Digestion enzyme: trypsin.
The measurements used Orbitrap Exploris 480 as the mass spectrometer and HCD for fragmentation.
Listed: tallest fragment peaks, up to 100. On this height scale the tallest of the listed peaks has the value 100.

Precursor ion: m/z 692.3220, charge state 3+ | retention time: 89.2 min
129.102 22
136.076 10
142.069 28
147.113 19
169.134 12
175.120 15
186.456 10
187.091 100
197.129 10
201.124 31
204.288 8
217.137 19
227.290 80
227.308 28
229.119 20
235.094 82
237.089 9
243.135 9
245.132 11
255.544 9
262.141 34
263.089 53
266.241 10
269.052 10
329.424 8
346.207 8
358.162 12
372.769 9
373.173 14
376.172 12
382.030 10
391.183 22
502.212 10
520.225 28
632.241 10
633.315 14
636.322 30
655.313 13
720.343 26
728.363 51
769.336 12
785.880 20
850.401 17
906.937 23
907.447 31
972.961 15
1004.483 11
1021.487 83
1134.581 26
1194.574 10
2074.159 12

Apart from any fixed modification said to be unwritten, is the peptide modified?
None.

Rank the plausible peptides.
1. MMLEDPSHIGMISLEEDK (99%)

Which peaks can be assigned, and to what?
129.102 = y1-H2O, 147.113 = y1, 187.091 = y3-H2O 2+, 201.124 = internal IS, 217.137 = internal ML-CO, 235.094 = a2, 243.135 = internal LE, 245.132 = internal ML, 262.141 = y2, 263.089 = b2, 358.162 = b3-H2O, 373.173 = y3-H2O, 376.172 = b3, 391.183 = y3, 502.212 = y4-H2O, 520.225 = y4, 633.315 = y5, 636.322 = y11 2+, 720.343 = y6, 728.363 = y13 2+, 785.880 = y14 2+, 850.401 = y15 2+, 906.937 = y16 2+, 1021.487 = y9, 1134.581 = y10

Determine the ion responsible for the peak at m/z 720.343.
What appears at m/z 720.343 is y6, namely the last 6 residues (SLEEDK), charge 1+.

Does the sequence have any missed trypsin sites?
None.

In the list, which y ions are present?
y1, y2, y3, y4, y5, y6, y9, y10, y11, y13, y14, y15 and y16.

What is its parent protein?
Alkaline/neutral invertase CINV2 (CINV2, Q67XD9), residues 527 to 544 (other genes whose proteins hold it: 2).